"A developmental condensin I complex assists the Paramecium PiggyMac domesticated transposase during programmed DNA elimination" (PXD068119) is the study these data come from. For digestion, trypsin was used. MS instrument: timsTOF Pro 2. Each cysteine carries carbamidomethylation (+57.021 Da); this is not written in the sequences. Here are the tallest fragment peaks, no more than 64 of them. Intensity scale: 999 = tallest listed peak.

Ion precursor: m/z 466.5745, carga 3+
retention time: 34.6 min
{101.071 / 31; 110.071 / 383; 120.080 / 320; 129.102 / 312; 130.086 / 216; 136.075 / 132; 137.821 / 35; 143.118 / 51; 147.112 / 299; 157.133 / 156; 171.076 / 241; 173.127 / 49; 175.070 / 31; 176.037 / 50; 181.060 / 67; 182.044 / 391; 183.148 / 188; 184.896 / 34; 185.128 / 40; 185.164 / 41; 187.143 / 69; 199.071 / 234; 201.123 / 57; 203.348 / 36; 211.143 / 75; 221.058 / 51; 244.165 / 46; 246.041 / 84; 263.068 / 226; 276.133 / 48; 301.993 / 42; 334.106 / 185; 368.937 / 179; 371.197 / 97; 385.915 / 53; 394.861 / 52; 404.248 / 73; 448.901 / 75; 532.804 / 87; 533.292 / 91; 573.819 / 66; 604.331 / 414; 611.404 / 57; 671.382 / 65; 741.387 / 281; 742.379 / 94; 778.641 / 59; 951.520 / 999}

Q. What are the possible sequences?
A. DM(ox)ALPLHAETGVK
Match probability: 99%

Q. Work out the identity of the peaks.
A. Imm-H = 110.071 | y1-18 = 129.102 | y1-17 = 130.086 | y1 = 147.112 | internal AL-28 = 157.133 | internal LP-28 = 183.148 | internal AL = 185.128 | b2-64 = 199.071 | internal LP = 211.143 | b2 = 263.068 | b3 = 334.106 | y7^2 = 371.197 | y4 = 404.248 | y10^2 = 532.804 | y5 = 533.292 | y6 = 604.331 | y7 = 741.387 | y9 = 951.520

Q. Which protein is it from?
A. Plectin/eS10 N-terminal domain-containing protein (GSPATT00009586001, A0CR54), residues 51 to 63 (other genes whose proteins hold it: 5).